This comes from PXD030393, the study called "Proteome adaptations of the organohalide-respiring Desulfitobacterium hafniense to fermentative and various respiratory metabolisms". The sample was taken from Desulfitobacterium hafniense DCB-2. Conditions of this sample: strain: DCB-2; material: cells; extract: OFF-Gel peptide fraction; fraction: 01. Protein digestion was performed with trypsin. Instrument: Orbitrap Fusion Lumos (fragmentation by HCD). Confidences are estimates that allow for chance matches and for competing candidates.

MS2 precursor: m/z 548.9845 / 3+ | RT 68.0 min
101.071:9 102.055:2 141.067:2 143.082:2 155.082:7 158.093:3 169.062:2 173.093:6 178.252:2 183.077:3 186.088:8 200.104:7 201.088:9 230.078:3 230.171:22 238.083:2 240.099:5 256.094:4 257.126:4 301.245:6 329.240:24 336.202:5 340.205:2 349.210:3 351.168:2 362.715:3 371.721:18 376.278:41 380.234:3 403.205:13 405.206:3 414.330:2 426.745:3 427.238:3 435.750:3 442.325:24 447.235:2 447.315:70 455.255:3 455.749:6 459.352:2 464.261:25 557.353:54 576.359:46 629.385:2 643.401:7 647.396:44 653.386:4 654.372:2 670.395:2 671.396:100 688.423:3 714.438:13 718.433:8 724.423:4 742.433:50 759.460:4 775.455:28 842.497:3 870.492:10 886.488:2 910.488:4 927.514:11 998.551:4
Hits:
* (tmt)-VIDNAQGAAEAK(tmt)	confident
Molecular formula: C65[13C]8H123N17[15N]2O23
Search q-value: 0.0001
Taxon: Desulfitobacterium hafniense
Order not fixed by the main ion series: none
Assignments: imm. Q at 101.071; imm. E at 102.055; AA internal at 143.082; NA-28 internal at 158.093; AE-28 internal at 173.093; AE-18 internal at 183.077; NA internal at 186.088; AQ internal at 200.104; AE internal at 201.088; DN internal at 230.078; intact tag at 230.171; AQG internal at 257.126; a1 at 301.245; b1 at 329.240; y1 at 376.278; a2 at 414.330; b2 at 442.325; y2 at 447.315; b3 at 557.353; y3 at 576.359; y4-18 at 629.385; a4 at 643.401; y4 at 647.396; b4-18 at 653.386; b4-17 at 654.372; b4 at 671.396; a5 at 714.438; y5 at 718.433; b5-18 at 724.423; b5 at 742.433; y6 at 775.455; a6 at 842.497; b6 at 870.492; y7-17 at 886.488; b7-17 at 910.488; b7 at 927.514; b8 at 998.551